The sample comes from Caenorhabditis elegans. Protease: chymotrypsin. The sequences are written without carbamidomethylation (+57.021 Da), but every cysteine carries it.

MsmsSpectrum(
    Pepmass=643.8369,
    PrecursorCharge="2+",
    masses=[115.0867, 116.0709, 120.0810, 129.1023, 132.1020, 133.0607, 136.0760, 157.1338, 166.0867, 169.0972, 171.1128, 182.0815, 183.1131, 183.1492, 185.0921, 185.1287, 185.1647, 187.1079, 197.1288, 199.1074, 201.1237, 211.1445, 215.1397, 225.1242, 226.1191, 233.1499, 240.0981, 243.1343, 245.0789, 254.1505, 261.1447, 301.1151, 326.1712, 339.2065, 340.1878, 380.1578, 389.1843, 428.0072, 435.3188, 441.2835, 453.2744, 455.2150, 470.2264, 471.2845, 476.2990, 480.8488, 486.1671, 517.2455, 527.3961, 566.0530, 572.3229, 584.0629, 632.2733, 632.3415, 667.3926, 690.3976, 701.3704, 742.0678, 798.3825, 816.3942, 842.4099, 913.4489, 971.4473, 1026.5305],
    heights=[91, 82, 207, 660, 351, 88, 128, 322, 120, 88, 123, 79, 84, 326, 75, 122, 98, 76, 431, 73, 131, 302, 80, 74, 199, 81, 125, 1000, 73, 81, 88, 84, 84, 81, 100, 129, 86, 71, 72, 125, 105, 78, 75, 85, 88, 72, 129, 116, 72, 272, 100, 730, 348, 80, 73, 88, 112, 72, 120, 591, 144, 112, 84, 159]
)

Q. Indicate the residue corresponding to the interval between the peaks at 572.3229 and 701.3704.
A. Gap of 129.0475 observed, consistent with residue mass 129.0426 for glutamate (E).

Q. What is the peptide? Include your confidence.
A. AIKQMEDPIEL
Reliability: 98%
Other possibilities: none found

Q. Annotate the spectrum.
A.
132.1020: y1
157.1338: a2
185.1287: b2
243.1343: y2-H2O
261.1447: y2
326.1712: internal-DPI
340.1878: internal-PIE
441.2835: b4
453.2744: y4-H2O
455.2150: internal-EDPI
471.2845: y4
517.2455: internal-KQME
572.3229: b5
701.3704: b6
798.3825: b7-H2O
816.3942: b7
913.4489: b8
1026.5305: b9

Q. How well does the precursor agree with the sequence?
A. Theory gives m/z 643.8367; the error is then +0.4 ppm.

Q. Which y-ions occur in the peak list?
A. y1, y2 and y4.

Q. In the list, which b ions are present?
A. b2, b4, b5, b6, b7, b8 and b9.

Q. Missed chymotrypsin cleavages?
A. It has none.